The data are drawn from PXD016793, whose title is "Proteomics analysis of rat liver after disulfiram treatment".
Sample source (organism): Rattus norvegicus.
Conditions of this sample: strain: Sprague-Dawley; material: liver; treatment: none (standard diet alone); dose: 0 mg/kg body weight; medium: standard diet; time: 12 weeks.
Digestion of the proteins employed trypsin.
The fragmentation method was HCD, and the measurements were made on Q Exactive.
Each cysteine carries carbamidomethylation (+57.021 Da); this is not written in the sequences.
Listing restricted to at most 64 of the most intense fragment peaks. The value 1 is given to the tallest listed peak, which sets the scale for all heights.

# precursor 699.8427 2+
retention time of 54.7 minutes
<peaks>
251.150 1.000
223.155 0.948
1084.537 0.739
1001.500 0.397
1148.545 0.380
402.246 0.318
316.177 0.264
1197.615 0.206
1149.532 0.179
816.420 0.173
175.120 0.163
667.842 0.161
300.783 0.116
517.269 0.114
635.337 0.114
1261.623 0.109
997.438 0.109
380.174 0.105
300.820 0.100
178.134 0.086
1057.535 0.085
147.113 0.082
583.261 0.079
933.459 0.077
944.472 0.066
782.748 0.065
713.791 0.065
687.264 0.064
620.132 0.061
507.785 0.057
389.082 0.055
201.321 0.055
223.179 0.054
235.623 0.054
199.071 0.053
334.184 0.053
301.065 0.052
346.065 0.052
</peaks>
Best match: HLM(ox)GQGLEDLNR [99%]
Mods: oxidation on M3 | Precursor error: -0.9 ppm | Explained intensity: 74% | Protein: Cytochrome P450 family 8 subfamily B member 1 (Cyp8b1, G3V8J2) | Residues: 128-139 | Precursor neutral mass: 1397.671 Da | Order not fixed by the main ion series: G6-E8, L10-N11
Fragment annotation: 175.12 = y1, 223.16 = a2, 251.15 = b2, 334.18 = b3-CH4SO, 380.17 = b3-H2O, 402.25 = y3, 517.27 = y4, 583.26 = b5, 667.84 = p-CH4SO^2+, 816.42 = y7, 944.47 = y8, 997.44 = b9, 1001.50 = y9, 1084.54 = y10-CH4SO, 1148.55 = y10, 1197.62 = y11-CH4SO, 1261.62 = y11